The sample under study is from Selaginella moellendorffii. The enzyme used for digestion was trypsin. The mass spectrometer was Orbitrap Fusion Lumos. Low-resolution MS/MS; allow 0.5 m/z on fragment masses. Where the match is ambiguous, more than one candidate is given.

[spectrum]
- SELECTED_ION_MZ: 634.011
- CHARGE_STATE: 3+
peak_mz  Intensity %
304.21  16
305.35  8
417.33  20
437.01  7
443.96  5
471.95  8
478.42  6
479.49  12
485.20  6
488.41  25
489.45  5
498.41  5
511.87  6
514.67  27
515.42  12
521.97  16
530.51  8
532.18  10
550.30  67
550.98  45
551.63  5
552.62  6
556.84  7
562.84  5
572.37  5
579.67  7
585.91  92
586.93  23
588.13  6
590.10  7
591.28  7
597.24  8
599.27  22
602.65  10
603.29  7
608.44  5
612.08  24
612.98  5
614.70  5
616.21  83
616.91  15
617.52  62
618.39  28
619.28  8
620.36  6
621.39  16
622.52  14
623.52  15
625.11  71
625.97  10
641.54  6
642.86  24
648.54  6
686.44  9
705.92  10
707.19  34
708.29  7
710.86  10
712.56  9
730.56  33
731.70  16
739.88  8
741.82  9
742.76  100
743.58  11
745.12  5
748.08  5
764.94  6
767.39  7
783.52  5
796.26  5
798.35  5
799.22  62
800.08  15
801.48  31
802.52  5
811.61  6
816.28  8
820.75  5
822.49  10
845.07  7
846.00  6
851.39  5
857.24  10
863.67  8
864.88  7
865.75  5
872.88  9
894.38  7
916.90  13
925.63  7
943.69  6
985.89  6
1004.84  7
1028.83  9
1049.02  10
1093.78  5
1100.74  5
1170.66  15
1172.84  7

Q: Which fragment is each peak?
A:
- y2 +ER, 304.21
- y3 +L, 417.33
- y4 +A, 488.41
- y5 +E, 617.52
- y6 +I, 730.56
- y7 +A, 801.48
- y9 +AA, 943.69
- b9(2+), 479.49
- b11(2+) +AA, 550.30
- b12 +A, 1170.66
- b12(2+), 585.91
- b14(2+) +IE, 707.19
- b15(2+) +A, 742.76
- b16(2+) +L, 799.22
- b17(2+) +E, 863.67
- y7-18, 783.52
- y6-18 or y14-18(2+), 712.56
- y4 M+1, 489.45
- y5 M+1, 618.39
- y6 M+1, 731.70
- y7 M+1, 802.52

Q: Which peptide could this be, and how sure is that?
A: FPTLQAEVAAAAIEALER
How sure: 0.99

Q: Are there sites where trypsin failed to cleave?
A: Zero.

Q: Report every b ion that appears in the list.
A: b9, b11, b12, b14, b15, b16 and b17.

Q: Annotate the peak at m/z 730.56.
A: The ion observed at m/z 730.56 is y6. It represents the last 6 residues (IEALER), charge 1+.